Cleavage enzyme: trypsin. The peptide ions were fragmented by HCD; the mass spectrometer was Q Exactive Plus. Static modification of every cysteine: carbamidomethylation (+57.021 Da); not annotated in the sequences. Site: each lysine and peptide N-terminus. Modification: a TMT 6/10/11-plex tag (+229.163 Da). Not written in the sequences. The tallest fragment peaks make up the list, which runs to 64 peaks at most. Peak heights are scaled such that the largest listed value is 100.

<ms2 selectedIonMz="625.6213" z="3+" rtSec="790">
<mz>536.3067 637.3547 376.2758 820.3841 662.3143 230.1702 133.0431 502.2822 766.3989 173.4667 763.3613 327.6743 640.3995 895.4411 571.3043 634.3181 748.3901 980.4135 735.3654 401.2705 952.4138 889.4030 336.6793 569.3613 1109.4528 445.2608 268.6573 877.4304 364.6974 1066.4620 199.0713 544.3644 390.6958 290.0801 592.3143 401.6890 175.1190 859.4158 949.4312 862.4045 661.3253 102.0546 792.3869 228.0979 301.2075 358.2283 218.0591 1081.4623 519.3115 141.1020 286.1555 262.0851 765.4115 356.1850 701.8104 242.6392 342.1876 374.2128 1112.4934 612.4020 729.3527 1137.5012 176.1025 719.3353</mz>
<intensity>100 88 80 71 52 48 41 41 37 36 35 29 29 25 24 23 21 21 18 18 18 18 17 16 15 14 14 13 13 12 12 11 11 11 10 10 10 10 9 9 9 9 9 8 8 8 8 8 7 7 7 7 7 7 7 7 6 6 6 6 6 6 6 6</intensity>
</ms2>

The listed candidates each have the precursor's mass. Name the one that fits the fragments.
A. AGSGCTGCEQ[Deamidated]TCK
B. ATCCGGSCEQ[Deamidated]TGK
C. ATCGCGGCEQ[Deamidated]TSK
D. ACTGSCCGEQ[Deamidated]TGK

Answer: A (AGSGCTGCEQ[Deamidated]TCK). Looking at matched b and y ions, we get 16 for A, 2 for B, 2 for C and 2 for D.

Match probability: 0.99
What each peak is: immonium E at 102.0546; immonium C(cam) at 133.0431; internal-GC at 218.0591; whole tag at 230.1702; internal-CT at 262.0851; y2++ at 268.6573; internal-CE at 290.0801; b1 at 301.2075; b2 at 358.2283; y1 at 376.2758; b3 at 445.2608; b4 at 502.2822; y2 at 536.3067; a5 at 634.3181; y3 at 637.3547; b5 at 662.3143; a6 at 735.3654; y4-H2O at 748.3901; b6 at 763.3613; y4 at 766.3989; a7 at 792.3869; b7 at 820.3841; y5-H2O at 877.4304; y5 at 895.4411; a8 at 952.4138; b8 at 980.4135; a9 at 1081.4623; b9 at 1109.4528; y7 at 1112.4934